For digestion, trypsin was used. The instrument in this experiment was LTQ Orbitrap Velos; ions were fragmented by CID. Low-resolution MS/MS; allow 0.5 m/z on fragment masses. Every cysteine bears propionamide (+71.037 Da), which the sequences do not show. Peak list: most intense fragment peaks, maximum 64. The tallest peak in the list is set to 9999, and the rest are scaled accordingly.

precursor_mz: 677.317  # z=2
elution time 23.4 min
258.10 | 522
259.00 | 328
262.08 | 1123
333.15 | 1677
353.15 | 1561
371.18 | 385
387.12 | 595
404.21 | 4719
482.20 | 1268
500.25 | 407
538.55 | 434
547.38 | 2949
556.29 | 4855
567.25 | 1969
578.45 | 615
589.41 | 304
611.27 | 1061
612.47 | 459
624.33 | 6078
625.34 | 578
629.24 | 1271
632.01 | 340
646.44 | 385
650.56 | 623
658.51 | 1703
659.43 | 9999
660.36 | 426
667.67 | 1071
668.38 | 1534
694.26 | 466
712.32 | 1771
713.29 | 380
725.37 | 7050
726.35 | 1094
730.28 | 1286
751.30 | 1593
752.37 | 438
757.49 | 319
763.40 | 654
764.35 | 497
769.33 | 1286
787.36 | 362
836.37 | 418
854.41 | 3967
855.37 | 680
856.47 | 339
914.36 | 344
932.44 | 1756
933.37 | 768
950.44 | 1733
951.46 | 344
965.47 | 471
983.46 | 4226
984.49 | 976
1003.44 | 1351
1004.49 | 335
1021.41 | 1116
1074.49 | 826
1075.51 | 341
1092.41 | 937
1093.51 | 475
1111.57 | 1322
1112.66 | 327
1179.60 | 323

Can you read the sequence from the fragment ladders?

Precursor neutral mass is 1352.619 Da (m/z 677.317, charge state 2+).

From the C-terminus, the y series, with water plus one proton (19.018) as its origin:
y2 262.08: +243.06 = maybe D + K/Q, or E + N, or G + W, or R + S; order not shown
y3 333.15: +71.07 = A
y4 404.21: +71.06 = A
y5 567.25: +163.04 = Y
y6 624.33: +57.08 = G
y7 725.37: +101.04 = T
y8 854.41: +129.04 = E
y9 983.46: +129.05 = E
y10 1111.57: +128.11 = K/Q
Step from the final y ion to the whole peptide (MH+): 242.06 = maybe E + L/I, or K/Q + N; order not shown

The b-ion series, read from the N-terminus, with a start of 1.007 (one proton):
b? 371.18: +370.17 = unidentified residues
b? 500.25: +129.07 = E
b? 629.24: +128.99 = E
b? 730.28: +101.04 = T
b? 787.36: +57.08 = G
b? 950.44: +163.08 = Y
b? 1021.41: +70.97 = A
b? 1092.41: +71.00 = A
b? 1179.60: +87.19 = S
Subtracting water and the last b ion from MH+: 156.02 = R

Sequence with mass gaps: {242.06}(K/Q)EETGYAASR.

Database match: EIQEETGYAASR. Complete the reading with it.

The gap of 242.06 is EI, calculated 242.127.
Its calculated mass is 1352.621 Da, and the precursor gives 1352.619.

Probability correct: 99%
Annotated peaks: [(262.08, "y2"), (333.15, "y3"), (353.15, "b3-H2O"), (371.18, "b3"), (387.12, "y4-NH3"), (404.21, "y4"), (482.20, "b4-H2O"), (500.25, "b4"), (547.38, "y10-H2O++"), (556.29, "y10++"), (567.25, "y5"), (611.27, "b5-H2O"), (612.47, "b5-H2O M+1"), (624.33, "y6"), (625.34, "y6 M+1"), (629.24, "b5"), (668.38, "precursor-H2O++"), (712.32, "b6-H2O"), (725.37, "y7"), (726.35, "y7 M+1"), (730.28, "b6"), (769.33, "b7-H2O"), (787.36, "b7"), (836.37, "y8-H2O"), (854.41, "y8"), (855.37, "y8 M+1"), (932.44, "b8-H2O"), (950.44, "b8"), (951.46, "b8 M+1"), (965.47, "y9-H2O"), (983.46, "y9"), (984.49, "y9 M+1"), (1003.44, "b9-H2O"), (1021.41, "b9"), (1074.49, "b10-H2O"), (1092.41, "b10"), (1111.57, "y10"), (1112.66, "y10 M+1"), (1179.60, "b11")]